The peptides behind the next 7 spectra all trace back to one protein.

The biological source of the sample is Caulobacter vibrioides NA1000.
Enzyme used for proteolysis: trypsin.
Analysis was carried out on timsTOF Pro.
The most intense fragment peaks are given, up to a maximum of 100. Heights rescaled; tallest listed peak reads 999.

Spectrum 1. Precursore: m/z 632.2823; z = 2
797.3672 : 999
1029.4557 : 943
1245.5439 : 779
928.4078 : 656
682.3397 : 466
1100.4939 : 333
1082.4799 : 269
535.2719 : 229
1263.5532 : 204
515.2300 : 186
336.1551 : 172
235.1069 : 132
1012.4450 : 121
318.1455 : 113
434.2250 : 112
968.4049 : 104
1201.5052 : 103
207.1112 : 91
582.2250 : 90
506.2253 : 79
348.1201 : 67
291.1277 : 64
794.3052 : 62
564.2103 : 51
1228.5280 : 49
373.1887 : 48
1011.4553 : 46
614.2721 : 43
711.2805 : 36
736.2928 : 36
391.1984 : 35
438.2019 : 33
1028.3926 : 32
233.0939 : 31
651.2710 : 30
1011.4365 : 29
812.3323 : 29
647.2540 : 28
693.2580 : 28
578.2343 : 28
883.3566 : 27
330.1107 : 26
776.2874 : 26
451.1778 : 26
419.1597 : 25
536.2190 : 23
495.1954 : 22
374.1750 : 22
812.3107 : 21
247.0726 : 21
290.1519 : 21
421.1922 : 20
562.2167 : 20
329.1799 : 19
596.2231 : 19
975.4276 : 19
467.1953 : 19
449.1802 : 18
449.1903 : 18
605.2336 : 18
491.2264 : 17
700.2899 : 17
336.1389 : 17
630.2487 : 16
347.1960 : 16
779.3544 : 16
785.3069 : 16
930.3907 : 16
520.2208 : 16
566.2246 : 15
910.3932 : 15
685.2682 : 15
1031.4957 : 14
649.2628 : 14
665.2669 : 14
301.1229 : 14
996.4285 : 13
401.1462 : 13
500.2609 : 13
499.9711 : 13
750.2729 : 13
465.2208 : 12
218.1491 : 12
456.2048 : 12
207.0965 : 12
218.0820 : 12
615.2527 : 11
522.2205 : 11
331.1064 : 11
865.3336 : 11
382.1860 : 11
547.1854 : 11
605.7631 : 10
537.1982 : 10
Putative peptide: YATMDFTSEAK 99%
Labelled peaks:
207.11	a2
218.15	y2
233.09	int(TM)
235.11	b2
247.07	int(MD)
318.15	b3-H2O
329.18	y3-H2O
330.11	int(TMD-H2O)
336.16	b3
347.20	y3
348.12	int(TMD)
419.16	int(ATMD)
434.23	y4
467.20	b4
506.23	y9-H2O++
515.23	y9++
535.27	y5
564.21	b5-H2O
582.23	b5
682.34	y6
711.28	b6-H2O
779.35	y7-H2O
797.37	y7
812.33	b7-H2O
910.39	y8-H2O
928.41	y8
1011.44	y9-H2O
1029.46	y9
1082.48	y10-H2O
1100.49	y10
1263.55	parent

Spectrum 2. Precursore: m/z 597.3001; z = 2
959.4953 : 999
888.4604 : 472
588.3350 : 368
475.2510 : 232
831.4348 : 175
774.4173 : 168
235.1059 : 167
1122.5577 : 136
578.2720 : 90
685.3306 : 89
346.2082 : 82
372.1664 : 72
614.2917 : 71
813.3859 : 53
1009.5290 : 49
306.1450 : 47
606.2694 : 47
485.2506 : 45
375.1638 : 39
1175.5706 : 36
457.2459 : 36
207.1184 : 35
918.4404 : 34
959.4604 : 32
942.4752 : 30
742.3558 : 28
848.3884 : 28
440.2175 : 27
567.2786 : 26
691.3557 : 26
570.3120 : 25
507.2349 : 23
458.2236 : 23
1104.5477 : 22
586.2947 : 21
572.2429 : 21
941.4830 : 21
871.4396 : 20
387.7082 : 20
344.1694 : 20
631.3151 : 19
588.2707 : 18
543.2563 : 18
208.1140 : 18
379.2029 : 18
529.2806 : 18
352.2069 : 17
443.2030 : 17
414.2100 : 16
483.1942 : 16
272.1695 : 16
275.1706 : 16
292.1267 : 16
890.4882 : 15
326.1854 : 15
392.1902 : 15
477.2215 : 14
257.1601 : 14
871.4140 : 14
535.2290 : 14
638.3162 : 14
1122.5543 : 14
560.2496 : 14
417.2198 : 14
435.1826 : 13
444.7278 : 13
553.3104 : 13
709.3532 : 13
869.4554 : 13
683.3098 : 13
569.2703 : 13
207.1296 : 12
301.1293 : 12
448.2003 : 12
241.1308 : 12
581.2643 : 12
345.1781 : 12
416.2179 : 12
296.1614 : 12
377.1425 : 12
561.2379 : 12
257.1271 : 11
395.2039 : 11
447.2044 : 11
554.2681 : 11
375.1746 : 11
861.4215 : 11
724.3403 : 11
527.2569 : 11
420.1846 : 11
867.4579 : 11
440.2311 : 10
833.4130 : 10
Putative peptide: AYAGGWIEAQK 99%
Labelled peaks:
235.11	b2
257.16	y2-H2O
275.17	y2
292.13	int(YAG)
301.13	int(GGW)
306.15	b3
346.21	y3
372.17	int(AGGW)
379.20	y6-NH3++
387.71	y6++
392.19	a5
414.21	int(GGWI)
416.22	y7++
420.18	b5
444.73	y8++
457.25	y4-H2O
458.22	y4-NH3
475.25	y4
578.27	a6
588.34	y5
606.27	b6
774.42	y6
831.43	y7
848.39	b8
871.44	y8-NH3
888.46	y8
941.48	y9-H2O
942.48	y9-NH3
959.50	y9
1104.55	y10-H2O
1122.56	y10

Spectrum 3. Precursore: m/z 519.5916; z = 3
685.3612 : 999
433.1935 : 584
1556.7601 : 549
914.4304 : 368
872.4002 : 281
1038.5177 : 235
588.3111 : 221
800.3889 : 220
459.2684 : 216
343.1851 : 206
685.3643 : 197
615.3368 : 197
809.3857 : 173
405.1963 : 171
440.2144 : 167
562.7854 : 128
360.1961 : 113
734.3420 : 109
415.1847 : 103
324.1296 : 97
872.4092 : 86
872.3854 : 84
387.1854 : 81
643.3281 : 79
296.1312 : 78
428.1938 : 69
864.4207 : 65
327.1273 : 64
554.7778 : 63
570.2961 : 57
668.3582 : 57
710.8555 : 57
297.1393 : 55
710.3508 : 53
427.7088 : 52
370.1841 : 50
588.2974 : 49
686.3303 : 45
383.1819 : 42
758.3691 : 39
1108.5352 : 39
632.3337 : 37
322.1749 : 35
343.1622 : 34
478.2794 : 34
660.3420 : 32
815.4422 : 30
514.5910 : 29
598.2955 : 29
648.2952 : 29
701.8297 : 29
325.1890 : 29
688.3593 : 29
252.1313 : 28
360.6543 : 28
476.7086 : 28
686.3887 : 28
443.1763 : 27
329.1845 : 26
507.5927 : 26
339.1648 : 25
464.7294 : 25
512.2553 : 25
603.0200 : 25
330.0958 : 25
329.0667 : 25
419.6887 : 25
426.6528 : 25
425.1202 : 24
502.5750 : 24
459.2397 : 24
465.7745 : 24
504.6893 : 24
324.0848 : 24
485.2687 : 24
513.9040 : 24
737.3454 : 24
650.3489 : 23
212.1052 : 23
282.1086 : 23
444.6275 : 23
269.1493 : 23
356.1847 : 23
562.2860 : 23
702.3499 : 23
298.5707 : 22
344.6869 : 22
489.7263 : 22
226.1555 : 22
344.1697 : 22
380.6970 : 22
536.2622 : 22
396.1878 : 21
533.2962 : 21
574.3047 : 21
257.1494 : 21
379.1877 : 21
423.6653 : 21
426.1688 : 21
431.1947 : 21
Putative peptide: HTGHPLNDPEVNAR 99%
Labelled peaks:
296.13	b3
322.17	b6++
325.19	int(PLN)
327.13	int(NDP)
343.16	int(LND)
343.19	y6++
360.20	y3
370.18	b7-H2O++
379.19	b7++
405.20	a4
415.18	b4-H2O
428.19	b8-NH3++
433.19	b4
440.21	int(PLND)
459.27	y4
476.71	b9-NH3++
562.79	y10++
570.30	y5-H2O
588.31	y5
615.34	a6
643.33	b6
685.36	y6
701.83	y13-NH3++
710.35	y13++
710.86	y13++ isotope
800.39	y7
872.40	b8
914.43	y8
1556.76	parent

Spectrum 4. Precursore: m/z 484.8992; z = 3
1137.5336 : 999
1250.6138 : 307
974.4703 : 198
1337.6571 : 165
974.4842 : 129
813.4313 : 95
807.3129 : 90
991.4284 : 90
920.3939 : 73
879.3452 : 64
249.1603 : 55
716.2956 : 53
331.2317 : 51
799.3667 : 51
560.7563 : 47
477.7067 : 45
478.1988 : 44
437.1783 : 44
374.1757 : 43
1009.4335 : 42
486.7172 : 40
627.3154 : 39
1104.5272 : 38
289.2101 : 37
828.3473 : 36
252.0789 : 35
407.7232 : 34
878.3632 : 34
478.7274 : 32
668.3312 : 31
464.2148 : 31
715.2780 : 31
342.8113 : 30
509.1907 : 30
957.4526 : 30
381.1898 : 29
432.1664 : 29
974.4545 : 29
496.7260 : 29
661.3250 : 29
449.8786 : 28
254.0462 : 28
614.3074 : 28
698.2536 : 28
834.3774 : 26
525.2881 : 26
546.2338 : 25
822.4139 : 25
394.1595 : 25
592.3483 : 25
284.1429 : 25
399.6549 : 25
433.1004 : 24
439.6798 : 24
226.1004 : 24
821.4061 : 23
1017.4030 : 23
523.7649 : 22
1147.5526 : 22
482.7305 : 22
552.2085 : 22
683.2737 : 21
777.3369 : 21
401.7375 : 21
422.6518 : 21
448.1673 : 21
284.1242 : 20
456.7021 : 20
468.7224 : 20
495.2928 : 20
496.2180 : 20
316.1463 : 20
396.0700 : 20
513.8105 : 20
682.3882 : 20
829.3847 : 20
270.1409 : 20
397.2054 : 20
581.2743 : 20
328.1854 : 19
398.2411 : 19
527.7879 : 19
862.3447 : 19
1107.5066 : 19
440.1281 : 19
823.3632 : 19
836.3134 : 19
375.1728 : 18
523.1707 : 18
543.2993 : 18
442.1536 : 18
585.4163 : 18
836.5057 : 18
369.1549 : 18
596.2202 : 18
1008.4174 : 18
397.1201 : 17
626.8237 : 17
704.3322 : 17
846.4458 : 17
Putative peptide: DSLYC[+57.0215]DRPDALK 98%
Labelled peaks:
284.12	int(PDA)
316.15	b3
331.23	y3
397.21	int(PDAL)
407.72	y7++
432.17	int(C[+57.0215]DR)
478.73	y8-H2O++
552.21	int(LYC[+57.0215]D)
560.76	y9-NH3++
682.39	y6-NH3
957.45	y8-NH3
974.47	y8
1137.53	y9
1250.61	y10
1337.66	y11

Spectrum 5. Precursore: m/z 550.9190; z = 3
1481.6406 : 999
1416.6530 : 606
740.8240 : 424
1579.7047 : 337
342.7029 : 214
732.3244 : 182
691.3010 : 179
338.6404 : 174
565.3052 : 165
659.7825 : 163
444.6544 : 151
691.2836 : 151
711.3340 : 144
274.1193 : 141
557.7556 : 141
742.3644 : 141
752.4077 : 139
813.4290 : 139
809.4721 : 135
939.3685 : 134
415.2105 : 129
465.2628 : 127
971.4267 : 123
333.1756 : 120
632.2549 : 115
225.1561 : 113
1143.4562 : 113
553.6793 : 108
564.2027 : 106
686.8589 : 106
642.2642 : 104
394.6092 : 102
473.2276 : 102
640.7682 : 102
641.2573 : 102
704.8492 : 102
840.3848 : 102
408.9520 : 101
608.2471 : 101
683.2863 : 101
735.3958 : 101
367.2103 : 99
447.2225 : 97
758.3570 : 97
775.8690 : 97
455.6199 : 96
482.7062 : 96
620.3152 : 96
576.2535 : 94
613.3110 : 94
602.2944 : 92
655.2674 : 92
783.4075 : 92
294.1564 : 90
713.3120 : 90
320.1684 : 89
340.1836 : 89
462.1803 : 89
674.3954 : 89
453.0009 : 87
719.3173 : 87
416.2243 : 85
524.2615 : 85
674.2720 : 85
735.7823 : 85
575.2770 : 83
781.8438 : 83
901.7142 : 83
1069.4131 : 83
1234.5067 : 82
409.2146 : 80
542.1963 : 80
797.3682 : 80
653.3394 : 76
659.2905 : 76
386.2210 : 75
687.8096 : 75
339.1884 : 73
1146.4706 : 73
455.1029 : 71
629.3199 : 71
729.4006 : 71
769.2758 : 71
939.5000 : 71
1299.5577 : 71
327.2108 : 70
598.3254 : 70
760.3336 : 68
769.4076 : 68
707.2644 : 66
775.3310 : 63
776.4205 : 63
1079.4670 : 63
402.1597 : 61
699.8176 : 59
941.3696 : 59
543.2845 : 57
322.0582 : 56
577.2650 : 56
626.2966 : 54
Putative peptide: AVVTHGFTM[+15.9949]DENGEK 99%
Labelled peaks:
333.18	y3
447.22	y4
565.31	b6
576.25	y5
632.25	y11-NH3++
640.77	y11++
659.78	b12++
674.27	y6-NH3
691.28	y6
740.82	y13++
781.84	y14-NH3++
813.43	b8
939.37	y8
1069.41	y9-NH3
1079.47	y10-CH4SO
1143.46	y10
1579.70	y14

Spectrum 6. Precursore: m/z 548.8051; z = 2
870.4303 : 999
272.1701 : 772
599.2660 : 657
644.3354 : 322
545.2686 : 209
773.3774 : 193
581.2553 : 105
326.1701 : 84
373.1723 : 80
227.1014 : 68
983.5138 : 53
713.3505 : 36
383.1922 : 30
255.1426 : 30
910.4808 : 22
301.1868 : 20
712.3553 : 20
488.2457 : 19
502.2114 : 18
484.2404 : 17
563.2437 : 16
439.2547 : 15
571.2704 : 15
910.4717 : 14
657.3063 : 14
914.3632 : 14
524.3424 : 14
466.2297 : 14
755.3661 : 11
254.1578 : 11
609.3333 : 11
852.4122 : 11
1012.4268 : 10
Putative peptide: ILPEVGTDPR 99%
Labelled peaks:
227.10	int(PE)
255.14	y2-NH3
272.17	y2
326.17	int(PEV)
373.17	int(VGTD)
383.19	int(PEVG)
439.25	int(LPEV)
484.24	int(PEVGT)
488.25	y4
545.27	y5
599.27	int(PEVGTD)
644.34	y6
755.37	y7-H2O
773.38	y7
852.41	y8-H2O
870.43	y8
983.51	y9

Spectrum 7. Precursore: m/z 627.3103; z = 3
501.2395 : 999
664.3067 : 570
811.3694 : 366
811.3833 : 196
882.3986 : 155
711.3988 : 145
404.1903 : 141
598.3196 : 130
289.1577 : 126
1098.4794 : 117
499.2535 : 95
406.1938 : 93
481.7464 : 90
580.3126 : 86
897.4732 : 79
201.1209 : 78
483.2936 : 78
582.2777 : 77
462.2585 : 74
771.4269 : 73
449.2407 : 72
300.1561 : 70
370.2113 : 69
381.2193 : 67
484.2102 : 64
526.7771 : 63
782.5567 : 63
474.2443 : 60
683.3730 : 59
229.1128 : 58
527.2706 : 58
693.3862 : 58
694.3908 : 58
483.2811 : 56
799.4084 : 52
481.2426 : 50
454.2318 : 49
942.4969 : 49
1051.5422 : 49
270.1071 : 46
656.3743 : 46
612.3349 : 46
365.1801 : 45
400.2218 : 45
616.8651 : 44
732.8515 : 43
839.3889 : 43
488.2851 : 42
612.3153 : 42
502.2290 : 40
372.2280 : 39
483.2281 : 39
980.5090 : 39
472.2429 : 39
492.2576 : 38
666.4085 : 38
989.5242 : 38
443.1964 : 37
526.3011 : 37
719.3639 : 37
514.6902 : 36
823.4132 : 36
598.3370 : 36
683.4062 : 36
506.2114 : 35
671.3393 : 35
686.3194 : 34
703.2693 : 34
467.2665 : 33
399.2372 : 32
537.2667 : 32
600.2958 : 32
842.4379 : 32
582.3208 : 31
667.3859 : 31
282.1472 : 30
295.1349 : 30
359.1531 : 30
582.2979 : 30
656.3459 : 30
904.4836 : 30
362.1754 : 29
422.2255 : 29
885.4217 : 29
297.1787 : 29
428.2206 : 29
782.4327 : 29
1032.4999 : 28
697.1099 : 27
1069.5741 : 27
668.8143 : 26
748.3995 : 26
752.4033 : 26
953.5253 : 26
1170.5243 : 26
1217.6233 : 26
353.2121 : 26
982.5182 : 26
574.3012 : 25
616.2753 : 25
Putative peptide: EVAVQAIADTAFYPDGGR 99%
Labelled peaks:
201.12	a2
270.11	int(PDG)
282.15	b3-H2O
289.16	y3
300.16	b3
359.15	int(ADTA)
381.22	b4-H2O
404.19	y4
406.19	y7++
483.23	y5-H2O
484.21	y5-NH3
501.24	y5
580.31	b6-H2O
598.32	b6
664.31	y6
668.81	y13-NH3++
683.41	a7
693.39	b7-H2O
694.39	b7-NH3
711.40	b7
732.85	y14-NH3++
782.43	b8
811.37	y7
882.40	y8
897.47	b9
980.51	b10-H2O
1051.54	b11-H2O
1098.48	y10

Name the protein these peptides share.
Isoleucine--tRNA ligase (ileS, Q9AAA5).

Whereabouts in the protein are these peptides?
AYAGGWIEAQK (143-153), YATMDFTSEAK (169-179), EVAVQAIADTAFYPDGGR (473-490), HTGHPLNDPEVNAR (522-535), AVVTHGFTMDENGEK (628-642), DSLYCDRPDALK (773-784), ILPEVGTDPR (940-949).

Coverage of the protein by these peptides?
91 of 969 residues, which is 9%.